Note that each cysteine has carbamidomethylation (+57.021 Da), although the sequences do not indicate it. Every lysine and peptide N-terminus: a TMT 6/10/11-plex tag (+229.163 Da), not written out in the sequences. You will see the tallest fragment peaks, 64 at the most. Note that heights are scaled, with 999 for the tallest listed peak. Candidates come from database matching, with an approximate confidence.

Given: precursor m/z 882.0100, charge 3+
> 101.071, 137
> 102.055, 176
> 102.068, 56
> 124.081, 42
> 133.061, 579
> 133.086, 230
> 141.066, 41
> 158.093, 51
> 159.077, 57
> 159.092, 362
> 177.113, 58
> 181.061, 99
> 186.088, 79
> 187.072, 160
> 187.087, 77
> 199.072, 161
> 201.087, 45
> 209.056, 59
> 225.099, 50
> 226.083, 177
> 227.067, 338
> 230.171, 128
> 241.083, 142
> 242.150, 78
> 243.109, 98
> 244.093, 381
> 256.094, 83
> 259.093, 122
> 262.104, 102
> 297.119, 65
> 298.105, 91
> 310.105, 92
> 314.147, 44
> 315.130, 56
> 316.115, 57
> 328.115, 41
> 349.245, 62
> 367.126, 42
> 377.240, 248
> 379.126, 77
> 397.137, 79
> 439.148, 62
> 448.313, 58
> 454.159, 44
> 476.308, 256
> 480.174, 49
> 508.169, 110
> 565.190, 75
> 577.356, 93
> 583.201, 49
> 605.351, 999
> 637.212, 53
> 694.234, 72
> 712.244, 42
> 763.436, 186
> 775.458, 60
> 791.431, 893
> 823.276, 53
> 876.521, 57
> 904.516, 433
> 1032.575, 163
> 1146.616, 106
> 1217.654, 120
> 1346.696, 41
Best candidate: FVEWLQNAEEES[+79.9663]ES[+79.9663]EGEEN
How sure: confident
Other candidates: none
Formula: C103[13C]4H157N24[15N]O49P2; Calculated monoisotopic mass: 2643.0142 Da; Precursor error: -2.3 ppm; Matched intensity: 73%; Bond coverage: 11 of 18; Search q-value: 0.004; From protein: eIF5-mimic protein 1 (BZW2, Q9Y6E2); Position in protein: 401-419; Taxon: Homo sapiens
Fragment annotation:
> 101.071, 137 [imm(Q)]
> 102.055, 176 [imm(E)]
> 102.068, 56 [unassigned]
> 124.081, 42 [unassigned]
> 133.061, 579 [y1]
> 133.086, 230 [unassigned]
> 141.066, 41 [unassigned]
> 158.093, 51 [internal NA-CO]
> 159.077, 57 [internal EG-CO]
> 159.092, 362 [imm(W)]
> 177.113, 58 [unassigned]
> 181.061, 99 [unassigned]
> 186.088, 79 [internal NA]
> 187.072, 160 [internal EG]
> 187.087, 77 [unassigned]
> 199.072, 161 [unassigned]
> 201.087, 45 [internal AE]
> 209.056, 59 [unassigned]
> 225.099, 50 [unassigned]
> 226.083, 177 [unassigned]
> 227.067, 338 [unassigned]
> 230.171, 128 [tag ion]
> 241.083, 142 [internal EE-H2O]
> 242.150, 78 [internal LQ]
> 243.109, 98 [internal QN]
> 244.093, 381 [y2-H2O]
> 256.094, 83 [unassigned]
> 259.093, 122 [internal EE]
> 262.104, 102 [y2]
> 297.119, 65 [internal NAE-H2O]
> 298.105, 91 [internal EGE-H2O]
> 310.105, 92 [unassigned]
> 314.147, 44 [internal QNA]
> 315.130, 56 [internal NAE]
> 316.115, 57 [internal EGE]
> 328.115, 41 [unassigned]
> 349.245, 62 [a1]
> 367.126, 42 [unassigned]
> 377.240, 248 [b1]
> 379.126, 77 [unassigned]
> 397.137, 79 [unassigned]
> 439.148, 62 [unassigned]
> 448.313, 58 [a2]
> 454.159, 44 [unassigned]
> 476.308, 256 [b2]
> 480.174, 49 [unassigned]
> 508.169, 110 [unassigned]
> 565.190, 75 [unassigned]
> 577.356, 93 [a3]
> 583.201, 49 [unassigned]
> 605.351, 999 [b3]
> 637.212, 53 [unassigned]
> 694.234, 72 [unassigned]
> 712.244, 42 [unassigned]
> 763.436, 186 [a4]
> 775.458, 60 [unassigned]
> 791.431, 893 [b4]
> 823.276, 53 [unassigned]
> 876.521, 57 [a5]
> 904.516, 433 [b5]
> 1032.575, 163 [b6]
> 1146.616, 106 [b7]
> 1217.654, 120 [b8]
> 1346.696, 41 [b9]

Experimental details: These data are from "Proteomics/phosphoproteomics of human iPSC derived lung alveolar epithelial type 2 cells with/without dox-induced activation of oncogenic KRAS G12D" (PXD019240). This sample is of Homo sapiens origin. Sample conditions: strain: iPSC line with NKX2-1 GFP and SFTPC tdTomato reporters; material: iPSC-derived alveolar epithelial type 2 cells; genotype: doxycycline-inducible KRAS G12D in AAVS1; extract: phosphopeptide enrichment; tmt mix: doxycycline vs vehicle. Proteolytic enzyme: trypsin. The instrument was Q Exactive HF-X. The software merged each recognised isotope cluster into one peak at charge 1.